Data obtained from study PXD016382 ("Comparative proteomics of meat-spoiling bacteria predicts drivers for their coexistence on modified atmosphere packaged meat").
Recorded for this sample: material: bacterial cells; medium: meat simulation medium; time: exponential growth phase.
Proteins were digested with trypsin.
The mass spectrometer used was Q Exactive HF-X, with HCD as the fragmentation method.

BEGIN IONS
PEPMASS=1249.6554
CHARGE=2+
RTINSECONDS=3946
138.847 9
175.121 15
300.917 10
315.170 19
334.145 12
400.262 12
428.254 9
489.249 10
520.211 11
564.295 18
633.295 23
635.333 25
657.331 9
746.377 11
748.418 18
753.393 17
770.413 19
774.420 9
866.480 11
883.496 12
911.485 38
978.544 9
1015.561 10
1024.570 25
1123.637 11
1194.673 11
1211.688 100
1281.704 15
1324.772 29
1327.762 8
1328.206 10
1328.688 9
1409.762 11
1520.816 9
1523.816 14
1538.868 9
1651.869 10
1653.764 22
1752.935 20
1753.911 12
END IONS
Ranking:
1) ADFADLLTQNQSAVIYLANFQR (0.99)
Elemental formula: C112H172N30O35 | Calculated monoisotopic mass: 2497.2601 Da | Mass error: +14.4 ppm | Matched intensity: 43% | Species: Leuconostoc gelidum | Precursor neutral mass: 2497.296 Da
Matched peaks:
175.12	y1
334.15	b3
520.21	b5
564.30	y4
633.30	b6
635.33	y5
746.38	b7
748.42	y6
911.49	y7
1024.57	y8
1123.64	y9
1194.67	y10
1281.70	y11
1409.76	y12
1523.82	y13
1651.87	y14
1752.94	y15